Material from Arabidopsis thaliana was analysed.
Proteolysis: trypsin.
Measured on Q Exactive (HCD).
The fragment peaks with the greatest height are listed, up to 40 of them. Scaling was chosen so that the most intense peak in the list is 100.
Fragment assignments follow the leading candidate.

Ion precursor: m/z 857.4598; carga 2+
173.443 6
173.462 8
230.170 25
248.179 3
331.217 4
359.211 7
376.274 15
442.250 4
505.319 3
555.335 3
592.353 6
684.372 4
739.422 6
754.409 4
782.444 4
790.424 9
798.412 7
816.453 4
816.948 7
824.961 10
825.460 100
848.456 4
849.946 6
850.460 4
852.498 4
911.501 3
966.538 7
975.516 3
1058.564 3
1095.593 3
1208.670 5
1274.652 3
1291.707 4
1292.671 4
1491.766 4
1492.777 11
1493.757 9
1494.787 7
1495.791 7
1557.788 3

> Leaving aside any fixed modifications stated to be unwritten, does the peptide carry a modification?
Yes. Reportable: a TMT 6/10/11-plex tag on the N-terminus, oxidation on M2 and a TMT 6/10/11-plex tag on K10.

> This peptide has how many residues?
Residues: 10.

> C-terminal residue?
K, that is, lysine.

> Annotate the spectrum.
  825.460 precursor-CH4SO^2
  230.170 tag ion
  376.274 y1
  966.538 y6
  359.211 b1
  592.353 y3
  739.422 y4
  1208.670 y8
  442.250 b2-CH4SO
  684.372 b4-CH4SO
  1291.707 y9-CH4SO
  852.498 y5
  848.456 precursor-H2O^2
  331.217 a1
  1095.593 y7
  555.335 b3-CH4SO
  1274.652 b9-CH4SO
  911.501 b6-CH4SO
  505.319 y2
  975.516 b6

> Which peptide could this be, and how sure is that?
(tmt)-EM(ox)LENLFSEK(tmt) (confidence 99%)

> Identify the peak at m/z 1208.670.
The ion observed at m/z 1208.670 is y8. It represents the last 8 residues (LENLFSEK), charge 1+.